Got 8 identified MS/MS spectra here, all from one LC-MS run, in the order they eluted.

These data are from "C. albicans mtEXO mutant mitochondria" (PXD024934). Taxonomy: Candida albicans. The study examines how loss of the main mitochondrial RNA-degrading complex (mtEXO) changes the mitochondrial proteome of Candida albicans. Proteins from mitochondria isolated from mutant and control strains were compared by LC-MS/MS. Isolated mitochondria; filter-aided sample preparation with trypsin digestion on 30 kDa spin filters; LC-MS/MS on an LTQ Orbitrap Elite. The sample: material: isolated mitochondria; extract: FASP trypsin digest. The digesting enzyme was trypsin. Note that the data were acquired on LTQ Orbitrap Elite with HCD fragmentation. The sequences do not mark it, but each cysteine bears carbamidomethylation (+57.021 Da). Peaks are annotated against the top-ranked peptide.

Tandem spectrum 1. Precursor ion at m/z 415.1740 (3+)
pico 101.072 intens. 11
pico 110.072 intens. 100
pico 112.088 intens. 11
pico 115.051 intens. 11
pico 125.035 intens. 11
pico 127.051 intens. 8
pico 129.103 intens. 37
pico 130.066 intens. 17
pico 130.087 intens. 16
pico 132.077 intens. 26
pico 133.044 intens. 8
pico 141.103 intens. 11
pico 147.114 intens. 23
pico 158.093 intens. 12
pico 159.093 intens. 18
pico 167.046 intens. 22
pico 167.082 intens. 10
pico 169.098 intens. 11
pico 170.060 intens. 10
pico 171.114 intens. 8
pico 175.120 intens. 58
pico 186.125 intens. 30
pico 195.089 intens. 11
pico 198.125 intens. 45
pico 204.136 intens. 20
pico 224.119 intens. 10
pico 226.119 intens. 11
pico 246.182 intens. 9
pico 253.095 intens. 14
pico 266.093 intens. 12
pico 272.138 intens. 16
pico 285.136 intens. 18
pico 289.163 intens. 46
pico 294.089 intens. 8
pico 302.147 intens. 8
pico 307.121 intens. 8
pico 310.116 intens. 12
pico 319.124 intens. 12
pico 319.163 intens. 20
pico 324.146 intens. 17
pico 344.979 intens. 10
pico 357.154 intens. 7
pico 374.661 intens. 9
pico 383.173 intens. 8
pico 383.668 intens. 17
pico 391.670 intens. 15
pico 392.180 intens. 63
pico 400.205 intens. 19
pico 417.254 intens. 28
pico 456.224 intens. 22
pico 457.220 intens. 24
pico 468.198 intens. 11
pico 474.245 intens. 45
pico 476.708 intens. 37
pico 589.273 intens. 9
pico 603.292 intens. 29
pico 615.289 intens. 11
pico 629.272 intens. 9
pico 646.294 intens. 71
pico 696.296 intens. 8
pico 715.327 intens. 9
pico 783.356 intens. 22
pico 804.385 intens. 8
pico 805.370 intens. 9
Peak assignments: 175.120 is y1, 289.163 is y2, 474.245 is y4, 589.273 is y5, 646.294 is y6, 783.356 is y7, 392.180 is y7 2+, 158.093 is y1-NH3, 272.138 is y2-NH3, 457.220 is y4-NH3, 629.272 is y6-NH3, 383.173 is y7-H2O 2+, 383.668 is y7-NH3 2+, 476.708 is y8-NH3 2+, 319.124 is b5-H2O 2+, 195.089 is HG internal, 310.116 is HGD internal, 324.146 is WH internal, 101.072 is immonium Q, 110.072 is immonium H, 112.088 is immonium R-NH3, 133.044 is immonium C(cam), 159.093 is immonium W
Leading candidate: NCWHGDGQNR (confidence 0.99)
Precursor error: +4.3 ppm
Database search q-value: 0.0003

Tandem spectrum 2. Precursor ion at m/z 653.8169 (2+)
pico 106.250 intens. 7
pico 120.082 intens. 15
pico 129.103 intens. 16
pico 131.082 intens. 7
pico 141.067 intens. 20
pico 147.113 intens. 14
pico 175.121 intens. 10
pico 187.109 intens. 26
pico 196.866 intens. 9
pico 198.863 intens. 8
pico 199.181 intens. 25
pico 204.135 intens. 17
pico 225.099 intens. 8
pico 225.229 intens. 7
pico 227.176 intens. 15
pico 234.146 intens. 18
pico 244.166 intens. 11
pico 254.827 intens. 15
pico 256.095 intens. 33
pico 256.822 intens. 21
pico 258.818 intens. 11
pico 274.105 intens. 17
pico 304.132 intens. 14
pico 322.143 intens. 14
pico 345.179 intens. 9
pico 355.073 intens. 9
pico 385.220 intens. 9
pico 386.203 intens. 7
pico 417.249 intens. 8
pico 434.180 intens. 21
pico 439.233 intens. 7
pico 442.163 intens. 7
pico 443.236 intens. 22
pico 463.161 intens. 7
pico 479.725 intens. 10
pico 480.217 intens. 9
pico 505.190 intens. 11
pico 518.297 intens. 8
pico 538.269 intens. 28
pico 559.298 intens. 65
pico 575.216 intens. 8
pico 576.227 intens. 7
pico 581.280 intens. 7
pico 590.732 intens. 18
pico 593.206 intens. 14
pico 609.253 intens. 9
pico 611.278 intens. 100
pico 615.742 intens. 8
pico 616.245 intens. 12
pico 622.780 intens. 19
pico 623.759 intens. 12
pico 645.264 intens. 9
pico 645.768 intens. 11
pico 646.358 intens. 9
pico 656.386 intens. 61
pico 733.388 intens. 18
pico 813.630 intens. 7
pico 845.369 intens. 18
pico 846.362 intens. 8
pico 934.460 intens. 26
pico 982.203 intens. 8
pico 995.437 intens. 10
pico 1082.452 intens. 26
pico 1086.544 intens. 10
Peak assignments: 147.113 is y1, 204.135 is y2, 417.249 is y4, 518.297 is y5, 646.358 is y7, 733.388 is y8, 934.460 is y10, 274.105 is b3, 129.103 is y1-H2O, 187.109 is y2-NH3, 141.067 is b2-H2O, 256.095 is b3-H2O, 131.082 is a2
Leading candidate: GTDVSNSGATNVGK (confidence 0.99)
Precursor error: +2.4 ppm
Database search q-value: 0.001

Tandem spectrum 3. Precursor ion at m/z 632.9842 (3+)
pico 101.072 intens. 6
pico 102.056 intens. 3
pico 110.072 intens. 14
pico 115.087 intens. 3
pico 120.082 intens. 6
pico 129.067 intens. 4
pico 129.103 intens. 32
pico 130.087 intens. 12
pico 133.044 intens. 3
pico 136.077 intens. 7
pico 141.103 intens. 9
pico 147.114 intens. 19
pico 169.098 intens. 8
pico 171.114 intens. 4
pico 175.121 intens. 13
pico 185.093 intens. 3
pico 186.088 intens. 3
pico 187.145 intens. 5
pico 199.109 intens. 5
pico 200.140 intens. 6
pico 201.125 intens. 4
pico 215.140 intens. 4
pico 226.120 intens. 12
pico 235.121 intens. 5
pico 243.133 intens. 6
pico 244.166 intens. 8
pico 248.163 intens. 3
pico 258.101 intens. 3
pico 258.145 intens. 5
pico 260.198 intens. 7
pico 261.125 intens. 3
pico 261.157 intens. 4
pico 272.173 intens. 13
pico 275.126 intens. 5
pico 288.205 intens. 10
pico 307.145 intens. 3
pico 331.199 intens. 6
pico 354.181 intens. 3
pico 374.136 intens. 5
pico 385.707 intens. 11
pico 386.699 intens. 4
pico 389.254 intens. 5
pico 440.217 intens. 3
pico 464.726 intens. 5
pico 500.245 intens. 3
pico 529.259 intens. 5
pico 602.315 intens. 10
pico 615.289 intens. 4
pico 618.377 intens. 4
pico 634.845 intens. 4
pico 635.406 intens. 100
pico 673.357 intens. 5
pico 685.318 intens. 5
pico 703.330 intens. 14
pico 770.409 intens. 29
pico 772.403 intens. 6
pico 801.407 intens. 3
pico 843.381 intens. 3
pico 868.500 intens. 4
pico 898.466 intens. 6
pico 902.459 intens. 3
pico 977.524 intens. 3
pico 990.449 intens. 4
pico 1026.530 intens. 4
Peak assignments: 147.114 is y1, 244.166 is y2, 331.199 is y3, 602.315 is y6, 673.357 is y7, 770.409 is y8, 385.707 is y8 2+, 898.466 is y10, 1026.530 is y12, 703.330 is b7, 464.726 is b10 2+, 500.245 is b11 2+, 129.103 is y1-H2O, 130.087 is y1-NH3, 685.318 is b7-H2O, 186.088 is GAG internal, 226.120 is PAG internal, 354.181 is PAGAG internal, 440.217 is PAGVD internal
Leading candidate: TGDKDSVPAGAGAPAGVDSPK (confidence 0.99)
Precursor error: +4.4 ppm
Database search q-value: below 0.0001

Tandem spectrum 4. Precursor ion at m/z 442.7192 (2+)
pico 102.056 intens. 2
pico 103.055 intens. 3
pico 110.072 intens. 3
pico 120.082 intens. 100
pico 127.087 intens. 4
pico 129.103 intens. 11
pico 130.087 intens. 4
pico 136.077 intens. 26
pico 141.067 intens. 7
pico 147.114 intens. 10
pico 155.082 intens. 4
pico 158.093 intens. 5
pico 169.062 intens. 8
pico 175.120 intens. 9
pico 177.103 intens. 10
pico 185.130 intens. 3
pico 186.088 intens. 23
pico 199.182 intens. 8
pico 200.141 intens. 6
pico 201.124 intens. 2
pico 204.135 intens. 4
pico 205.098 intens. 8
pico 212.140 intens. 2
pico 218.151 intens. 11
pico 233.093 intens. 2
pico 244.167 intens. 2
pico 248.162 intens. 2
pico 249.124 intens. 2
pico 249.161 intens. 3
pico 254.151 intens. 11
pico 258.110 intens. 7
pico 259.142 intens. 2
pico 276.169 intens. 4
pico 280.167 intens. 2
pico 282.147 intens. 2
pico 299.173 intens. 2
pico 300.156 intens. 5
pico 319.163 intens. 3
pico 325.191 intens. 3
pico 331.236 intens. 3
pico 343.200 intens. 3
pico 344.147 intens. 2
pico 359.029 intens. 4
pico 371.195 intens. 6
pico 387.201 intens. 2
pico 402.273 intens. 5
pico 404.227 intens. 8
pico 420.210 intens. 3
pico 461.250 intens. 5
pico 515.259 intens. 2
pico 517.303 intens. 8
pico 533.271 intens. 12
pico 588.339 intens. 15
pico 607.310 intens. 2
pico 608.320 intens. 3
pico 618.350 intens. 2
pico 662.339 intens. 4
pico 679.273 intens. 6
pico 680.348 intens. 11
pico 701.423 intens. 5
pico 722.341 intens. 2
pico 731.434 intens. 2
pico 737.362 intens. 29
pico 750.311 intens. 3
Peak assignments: 175.120 is y1, 276.169 is y2, 404.227 is y3, 533.271 is y4, 737.362 is y6, 205.098 is b2, 158.093 is y1-NH3, 259.142 is y2-NH3, 387.201 is y3-NH3, 515.259 is y4-H2O, 177.103 is a2, 258.110 is EQ internal, 102.056 is immonium E, 120.082 is immonium F
Leading candidate: FGFEQTR (confidence 0.99)
Precursor error: +5.7 ppm
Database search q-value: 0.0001

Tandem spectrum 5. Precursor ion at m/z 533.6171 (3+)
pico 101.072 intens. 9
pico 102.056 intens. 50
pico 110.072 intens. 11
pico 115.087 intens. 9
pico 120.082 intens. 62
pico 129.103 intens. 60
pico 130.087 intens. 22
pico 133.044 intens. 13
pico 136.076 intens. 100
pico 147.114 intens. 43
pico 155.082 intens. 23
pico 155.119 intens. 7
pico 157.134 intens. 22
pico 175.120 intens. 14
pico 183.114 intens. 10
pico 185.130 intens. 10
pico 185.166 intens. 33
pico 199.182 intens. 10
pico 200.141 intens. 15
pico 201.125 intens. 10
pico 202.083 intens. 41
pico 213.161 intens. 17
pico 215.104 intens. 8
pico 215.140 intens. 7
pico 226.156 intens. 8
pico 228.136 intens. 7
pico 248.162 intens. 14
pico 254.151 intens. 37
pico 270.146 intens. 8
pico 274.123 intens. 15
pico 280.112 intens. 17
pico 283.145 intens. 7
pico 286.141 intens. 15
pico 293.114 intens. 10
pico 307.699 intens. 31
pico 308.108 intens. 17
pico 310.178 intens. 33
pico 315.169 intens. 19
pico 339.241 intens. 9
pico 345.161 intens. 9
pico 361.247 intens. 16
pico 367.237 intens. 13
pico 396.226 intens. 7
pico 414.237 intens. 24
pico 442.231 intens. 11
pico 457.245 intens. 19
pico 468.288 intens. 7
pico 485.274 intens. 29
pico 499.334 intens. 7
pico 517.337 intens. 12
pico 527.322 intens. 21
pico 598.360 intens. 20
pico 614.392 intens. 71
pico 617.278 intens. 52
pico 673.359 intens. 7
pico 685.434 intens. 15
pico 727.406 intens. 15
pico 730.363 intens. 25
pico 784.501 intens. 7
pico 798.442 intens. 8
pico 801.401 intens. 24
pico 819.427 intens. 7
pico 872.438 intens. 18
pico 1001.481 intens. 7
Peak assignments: 147.114 is y1, 310.178 is y2, 457.245 is y3, 617.278 is y4, 730.363 is y5, 801.401 is y6, 872.438 is y7, 1001.481 is y8, 200.141 is b2, 414.237 is b4, 485.274 is b5, 598.360 is b6, 727.406 is b7, 798.442 is b8, 129.103 is y1-H2O, 130.087 is y1-NH3, 183.114 is b2-NH3, 396.226 is b4-H2O, 157.134 is AI-CO internal, 185.130 is AI internal, 215.104 is VD internal, 274.123 is IC internal, 280.112 is CF-CO internal, 286.141 is VDA internal, 308.108 is CF internal, 345.161 is AIC internal, 102.056 is immonium E, 120.082 is immonium F, 133.044 is immonium C(cam), 136.076 is immonium Y
Leading candidate: AKVDAIEAAICFYK (confidence 0.99)
Precursor error: +7.5 ppm
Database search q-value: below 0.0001

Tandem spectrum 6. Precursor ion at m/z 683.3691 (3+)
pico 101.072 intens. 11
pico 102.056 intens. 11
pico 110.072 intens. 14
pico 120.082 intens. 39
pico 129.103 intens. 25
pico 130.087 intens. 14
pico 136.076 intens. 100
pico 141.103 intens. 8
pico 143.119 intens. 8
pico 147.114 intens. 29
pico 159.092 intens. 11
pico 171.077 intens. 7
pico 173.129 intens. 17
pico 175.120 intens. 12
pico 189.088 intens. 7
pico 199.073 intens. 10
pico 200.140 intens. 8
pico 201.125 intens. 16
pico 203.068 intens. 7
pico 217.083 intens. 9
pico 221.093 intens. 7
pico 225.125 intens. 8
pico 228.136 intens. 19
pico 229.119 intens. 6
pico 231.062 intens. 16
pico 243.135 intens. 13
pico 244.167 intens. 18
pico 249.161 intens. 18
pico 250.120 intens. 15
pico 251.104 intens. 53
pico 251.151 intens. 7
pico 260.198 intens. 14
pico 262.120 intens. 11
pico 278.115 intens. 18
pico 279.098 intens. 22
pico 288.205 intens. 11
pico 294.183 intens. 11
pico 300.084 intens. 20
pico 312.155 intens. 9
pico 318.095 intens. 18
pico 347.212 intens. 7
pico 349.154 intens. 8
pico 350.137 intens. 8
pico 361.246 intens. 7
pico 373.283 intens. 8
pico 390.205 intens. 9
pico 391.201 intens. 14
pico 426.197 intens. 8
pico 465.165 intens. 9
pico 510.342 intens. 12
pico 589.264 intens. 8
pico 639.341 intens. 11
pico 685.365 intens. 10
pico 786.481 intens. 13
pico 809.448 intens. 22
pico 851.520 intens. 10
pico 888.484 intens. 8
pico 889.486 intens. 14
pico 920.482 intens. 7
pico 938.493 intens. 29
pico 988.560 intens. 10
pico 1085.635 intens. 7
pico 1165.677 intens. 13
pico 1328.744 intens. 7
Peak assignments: 147.114 is y1, 260.198 is y2, 373.283 is y3, 510.342 is y4, 851.520 is y7, 1165.677 is y11, 1328.744 is y12, 217.083 is b2, 129.103 is y1-H2O, 130.087 is y1-NH3, 199.073 is b2-H2O, 312.155 is b3-H2O, 426.197 is b4-H2O, 589.264 is b5-H2O, 102.056 is a1, 189.088 is a2, 278.115 is YGG internal, 391.201 is INY internal, 110.072 is immonium H, 136.076 is immonium Y
Leading candidate: ESINYLYGGSLNNIHLLK (confidence 0.90)
Precursor error: +5.7 ppm
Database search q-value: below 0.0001

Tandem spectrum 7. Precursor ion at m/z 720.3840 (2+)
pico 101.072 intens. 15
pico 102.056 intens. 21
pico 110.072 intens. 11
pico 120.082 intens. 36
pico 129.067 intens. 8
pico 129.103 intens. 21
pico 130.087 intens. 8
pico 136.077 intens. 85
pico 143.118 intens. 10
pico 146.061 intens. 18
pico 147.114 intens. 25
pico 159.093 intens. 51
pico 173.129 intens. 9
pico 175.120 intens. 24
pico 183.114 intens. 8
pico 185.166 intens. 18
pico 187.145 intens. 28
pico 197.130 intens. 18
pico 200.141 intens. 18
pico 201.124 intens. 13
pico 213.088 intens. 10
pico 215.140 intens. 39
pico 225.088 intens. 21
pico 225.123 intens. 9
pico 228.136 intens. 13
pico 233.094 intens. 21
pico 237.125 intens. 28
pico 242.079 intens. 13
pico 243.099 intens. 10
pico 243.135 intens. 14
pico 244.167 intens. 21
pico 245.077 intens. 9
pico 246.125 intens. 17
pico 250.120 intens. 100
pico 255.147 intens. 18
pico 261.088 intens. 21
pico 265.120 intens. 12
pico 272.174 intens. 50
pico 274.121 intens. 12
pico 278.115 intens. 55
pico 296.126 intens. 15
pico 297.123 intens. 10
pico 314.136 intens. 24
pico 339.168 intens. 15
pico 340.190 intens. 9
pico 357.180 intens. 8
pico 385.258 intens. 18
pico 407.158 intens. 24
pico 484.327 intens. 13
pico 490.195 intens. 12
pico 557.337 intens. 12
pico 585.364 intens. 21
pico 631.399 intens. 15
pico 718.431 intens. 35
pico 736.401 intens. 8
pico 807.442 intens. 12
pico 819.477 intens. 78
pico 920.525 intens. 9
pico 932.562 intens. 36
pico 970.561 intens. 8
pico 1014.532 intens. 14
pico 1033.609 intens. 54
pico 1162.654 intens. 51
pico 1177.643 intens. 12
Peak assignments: 175.120 is y1, 272.174 is y2, 385.258 is y3, 484.327 is y4, 631.399 is y5, 718.431 is y6, 819.477 is y7, 932.562 is y8, 1033.609 is y9, 1162.654 is y10, 278.115 is b2, 407.158 is b3, 255.147 is y2-NH3, 261.088 is b2-NH3, 490.195 is b4-H2O, 250.120 is a2, 187.145 is TL-CO internal, 197.130 is TL-H2O internal, 215.140 is TL internal, 102.056 is immonium E, 120.082 is immonium F, 136.077 is immonium Y
Leading candidate: NYETLTSFVIPR (confidence 0.99)
Precursor error: +5.4 ppm
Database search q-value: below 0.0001

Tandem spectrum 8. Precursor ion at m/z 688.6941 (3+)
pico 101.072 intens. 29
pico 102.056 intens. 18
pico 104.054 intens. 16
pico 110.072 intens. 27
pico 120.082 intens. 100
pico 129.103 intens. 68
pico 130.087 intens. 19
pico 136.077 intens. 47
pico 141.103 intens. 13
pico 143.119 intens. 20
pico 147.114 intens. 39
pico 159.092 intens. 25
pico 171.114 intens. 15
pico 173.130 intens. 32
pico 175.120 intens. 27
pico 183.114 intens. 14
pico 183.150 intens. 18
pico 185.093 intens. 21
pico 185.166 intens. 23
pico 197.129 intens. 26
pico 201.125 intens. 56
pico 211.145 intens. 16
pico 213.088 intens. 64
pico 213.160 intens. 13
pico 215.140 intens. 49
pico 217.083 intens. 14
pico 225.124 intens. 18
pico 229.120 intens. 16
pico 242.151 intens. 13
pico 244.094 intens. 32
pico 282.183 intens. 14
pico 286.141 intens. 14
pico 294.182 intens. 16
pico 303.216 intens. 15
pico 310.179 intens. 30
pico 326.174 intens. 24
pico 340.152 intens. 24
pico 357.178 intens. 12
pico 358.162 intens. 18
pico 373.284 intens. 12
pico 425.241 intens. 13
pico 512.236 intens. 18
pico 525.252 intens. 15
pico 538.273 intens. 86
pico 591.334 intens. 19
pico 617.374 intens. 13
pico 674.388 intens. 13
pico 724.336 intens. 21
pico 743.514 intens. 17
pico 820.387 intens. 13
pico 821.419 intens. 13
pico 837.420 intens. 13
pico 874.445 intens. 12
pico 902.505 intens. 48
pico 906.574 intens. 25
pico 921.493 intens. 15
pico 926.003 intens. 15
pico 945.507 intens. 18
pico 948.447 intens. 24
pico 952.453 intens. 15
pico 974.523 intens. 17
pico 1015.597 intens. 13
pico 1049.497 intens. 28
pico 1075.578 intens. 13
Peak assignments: 147.114 is y1, 310.179 is y2, 538.273 is y4, 724.336 is y6, 837.420 is y7, 952.453 is y8, 1049.497 is y9, 525.252 is y9 2+, 617.374 is b5, 674.388 is b6, 902.505 is b8, 1015.597 is b9, 129.103 is y1-H2O, 130.087 is y1-NH3, 820.387 is y7-NH3, 286.141 is GLD internal, 326.174 is DLP internal, 512.236 is PDIAD internal, 104.054 is immonium M, 120.082 is immonium F, 136.077 is immonium Y
Leading candidate: KIDFIGLDLPDIADPMYK (confidence 0.90)
Precursor error: -2.2 ppm
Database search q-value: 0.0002